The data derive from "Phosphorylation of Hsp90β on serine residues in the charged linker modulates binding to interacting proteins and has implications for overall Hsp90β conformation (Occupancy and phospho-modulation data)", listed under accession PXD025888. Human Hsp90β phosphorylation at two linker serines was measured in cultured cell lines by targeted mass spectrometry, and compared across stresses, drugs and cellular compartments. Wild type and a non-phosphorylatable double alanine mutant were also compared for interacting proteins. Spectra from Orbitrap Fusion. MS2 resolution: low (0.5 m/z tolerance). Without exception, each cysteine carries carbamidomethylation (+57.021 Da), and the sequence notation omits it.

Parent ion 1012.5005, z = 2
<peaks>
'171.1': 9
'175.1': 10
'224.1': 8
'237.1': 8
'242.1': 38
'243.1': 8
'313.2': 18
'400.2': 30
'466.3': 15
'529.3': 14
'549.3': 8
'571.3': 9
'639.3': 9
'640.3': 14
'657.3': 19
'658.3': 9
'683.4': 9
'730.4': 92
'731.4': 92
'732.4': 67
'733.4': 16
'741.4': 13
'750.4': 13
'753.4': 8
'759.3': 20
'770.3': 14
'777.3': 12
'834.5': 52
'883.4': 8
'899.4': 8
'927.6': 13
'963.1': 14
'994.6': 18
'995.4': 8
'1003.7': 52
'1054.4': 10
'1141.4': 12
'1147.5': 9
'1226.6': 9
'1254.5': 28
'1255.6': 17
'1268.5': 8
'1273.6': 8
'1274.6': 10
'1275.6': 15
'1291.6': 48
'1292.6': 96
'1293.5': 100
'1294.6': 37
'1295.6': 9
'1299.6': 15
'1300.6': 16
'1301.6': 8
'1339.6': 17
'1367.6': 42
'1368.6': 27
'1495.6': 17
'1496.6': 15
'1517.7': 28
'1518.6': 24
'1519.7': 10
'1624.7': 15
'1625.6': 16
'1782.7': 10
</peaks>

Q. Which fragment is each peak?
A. y3 +ASK[+8.0142] 313.2, y4 +S 400.2, y5 +E 529.3, y6 +Q 657.3, y7 +I 770.3, y8 +L 883.4, y13^2+ 741.4, y15^2+ +GE 834.5, y17^2+ +AD 927.6, y18^2+ +A 963.1, b2 +VA 171.1, b10 1054.4, b11 +S 1141.4, b11^2+ 571.3, b12 +L 1254.5, b13 +I 1367.6, b14 +Q 1495.6, b15 +E 1624.7, y6-H2O 639.3, y6-NH3 640.3, y7-NH3 753.4, a12 1226.6, a13 1339.6, b3-H2O or y2-H2O 224.1, y2 or b3 242.1, y16 or b17 1782.7, parent-H2O^2+ 1003.7, y6 iso1 658.3, b12 iso1 1255.6, b13 iso1 1368.6, b14 iso1 1496.6, b15 iso1 1625.6

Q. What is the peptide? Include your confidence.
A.
1. VAADGESR[+10.0083]EESLIQESASK[+8.0142] [near certain, 99%]

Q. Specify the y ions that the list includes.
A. y3, y4, y5, y6, y7, y8, y13, y15, y17 and y18.

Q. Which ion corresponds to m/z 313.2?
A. m/z 313.2 is y3: the last 3 residues (ASK), charge 1+.

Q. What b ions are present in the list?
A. b2, b10, b11, b12, b13, b14 and b15.